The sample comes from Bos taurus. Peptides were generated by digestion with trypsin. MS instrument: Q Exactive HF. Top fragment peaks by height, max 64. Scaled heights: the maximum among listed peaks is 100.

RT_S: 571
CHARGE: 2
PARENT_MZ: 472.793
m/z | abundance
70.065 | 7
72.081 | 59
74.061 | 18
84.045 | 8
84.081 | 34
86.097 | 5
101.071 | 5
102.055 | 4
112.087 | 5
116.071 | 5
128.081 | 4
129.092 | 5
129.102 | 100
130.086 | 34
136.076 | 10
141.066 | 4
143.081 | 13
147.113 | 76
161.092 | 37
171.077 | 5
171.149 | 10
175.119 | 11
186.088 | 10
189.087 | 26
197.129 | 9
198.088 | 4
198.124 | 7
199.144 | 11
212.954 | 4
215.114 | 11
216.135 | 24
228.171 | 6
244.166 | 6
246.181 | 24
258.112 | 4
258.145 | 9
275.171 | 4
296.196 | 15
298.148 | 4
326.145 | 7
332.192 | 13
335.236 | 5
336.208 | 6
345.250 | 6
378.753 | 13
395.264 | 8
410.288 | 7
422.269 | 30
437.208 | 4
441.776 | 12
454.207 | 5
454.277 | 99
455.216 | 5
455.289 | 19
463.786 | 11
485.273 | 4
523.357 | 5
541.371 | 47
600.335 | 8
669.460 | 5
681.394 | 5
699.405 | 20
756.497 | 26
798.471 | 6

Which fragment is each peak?
70.07 → imm P
72.08 → imm V
74.06 → a1
84.08 → imm K-NH3
129.10 → y1-H2O
130.09 → y1-NH3
147.11 → y1
161.09 → a2
171.08 → b2-H2O
171.15 → internal VV-CO
189.09 → b2
197.13 → internal PV
198.12 → internal SK-H2O
199.14 → internal VV
216.14 → internal SK
228.17 → y2-H2O
246.18 → y2
296.20 → internal PVV
335.24 → y6++
345.25 → y3
378.75 → y7++
395.26 → internal PVVV
422.27 → y8++
463.79 → precursor-H2O++
541.37 → y5
600.34 → b6
669.46 → y6
681.39 → b7-H2O
699.41 → b7
756.50 → y7
798.47 → b8

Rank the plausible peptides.
TSSKPVVVK
Confidence: very high, 99%
Runners-up: none

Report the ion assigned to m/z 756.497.
The signal at m/z 756.497 corresponds to y7, namely the last 7 residues (SKPVVVK), charge 1+.

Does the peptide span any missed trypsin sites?
No missed cleavages.

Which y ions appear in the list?
y1, y2, y3, y5, y6, y7 and y8.

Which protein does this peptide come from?
Keratin, type II cytoskeletal 8 (KRT8, P05786), residues 451 to 459 (shared; other genes: 1).